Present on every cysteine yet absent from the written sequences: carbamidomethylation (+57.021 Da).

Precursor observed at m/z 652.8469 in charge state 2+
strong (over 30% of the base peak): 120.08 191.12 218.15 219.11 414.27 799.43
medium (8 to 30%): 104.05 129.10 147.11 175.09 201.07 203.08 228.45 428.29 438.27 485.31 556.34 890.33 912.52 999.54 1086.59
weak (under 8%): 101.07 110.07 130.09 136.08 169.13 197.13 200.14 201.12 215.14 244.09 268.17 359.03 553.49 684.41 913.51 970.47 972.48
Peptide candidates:
#1 FASSLDQAGPIAK (0.99)
Calculated monoisotopic mass: 1303.6772 Da; Error: +1.6 ppm; Intensity explained: 67%; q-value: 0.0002; Source protein: Glutamyl-tRNA(Gln) amidotransferase subunit A (gatA, B8GZJ5); Location: 209-221; Precursor neutral mass: 1303.679 Da; Specificity: one end was not made by the enzyme; Stretches of unproven order: F1-A2, P10-I11
Ion assignments: Imm-Q 101.07 | Imm-F 120.08 | y1-H2O 129.10 | y1-NH3 130.09 | y1 147.11 | a2 191.12 | y2-H2O 200.14 | y2-NH3 201.12 | y2 218.15 | b2 219.11 | int(DQ) 244.09 | int(GPI) 268.17 | y4 428.29 | y5 485.31 | y6 556.34 | y7 684.41 | y8 799.43 | y9 912.52 | y10 999.54 | y11 1086.59

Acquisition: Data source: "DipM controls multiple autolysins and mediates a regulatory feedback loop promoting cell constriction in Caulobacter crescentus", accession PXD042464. Organism(s): Caulobacter vibrioides. Sample details: strain: NA1000 derivative; material: cells; extract: anti-FLAG co-immunoprecipitation after formaldehyde crosslinking. Proteolytic enzyme: trypsin. Spectra were recorded on Q Exactive Plus using HCD fragmentation.